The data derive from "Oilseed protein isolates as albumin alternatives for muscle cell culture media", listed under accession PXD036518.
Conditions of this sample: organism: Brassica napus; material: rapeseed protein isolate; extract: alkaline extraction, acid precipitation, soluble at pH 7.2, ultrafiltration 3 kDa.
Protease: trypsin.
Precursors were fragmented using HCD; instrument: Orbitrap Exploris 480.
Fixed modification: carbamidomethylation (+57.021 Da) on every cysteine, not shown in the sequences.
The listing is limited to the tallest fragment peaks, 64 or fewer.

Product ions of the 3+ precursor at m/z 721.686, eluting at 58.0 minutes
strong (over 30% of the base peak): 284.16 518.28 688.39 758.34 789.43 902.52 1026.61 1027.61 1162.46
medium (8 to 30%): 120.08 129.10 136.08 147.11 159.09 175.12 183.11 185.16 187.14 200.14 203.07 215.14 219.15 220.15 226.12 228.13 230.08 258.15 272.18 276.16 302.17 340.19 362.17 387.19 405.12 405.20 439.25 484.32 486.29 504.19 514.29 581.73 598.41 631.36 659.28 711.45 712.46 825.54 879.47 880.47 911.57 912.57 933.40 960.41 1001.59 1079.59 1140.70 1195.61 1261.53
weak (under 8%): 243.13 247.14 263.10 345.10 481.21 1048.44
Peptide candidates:
* NDDKWVSDSDVITGILEEK 99%
Modified residues: none
Theoretical neutral mass: 2162.0379 Da
Intensity explained: 53%
Backbone bonds with an ion: 13 of 18
Observed mass: 2162.036 Da
Residues whose order the peaks leave open: N1-D2, K4-W5, S7-D10
Peaks accounted for:
129.10 y1-H2O
147.11 y1
159.09 immonium W
187.14 internal-IT-CO
203.07 internal-SD
215.14 internal-IT
230.08 b2
243.13 internal-LE
258.15 y2-H2O
276.16 y2
345.10 b3
387.19 y3-H2O
405.12 internal-SDSD
405.20 y3
518.28 y4
581.73 b10++
631.36 y5
659.28 b5
688.39 y6
758.34 b6
789.43 y7
902.52 y8
1001.59 y9
1162.46 b10
1261.53 b11
Another precursor seems to contribute: ISTLNSLNLPVLR/2 at m/z 720.43, with y1 175.12, b3 302.17, y4 484.32, y6 711.45, y8 911.57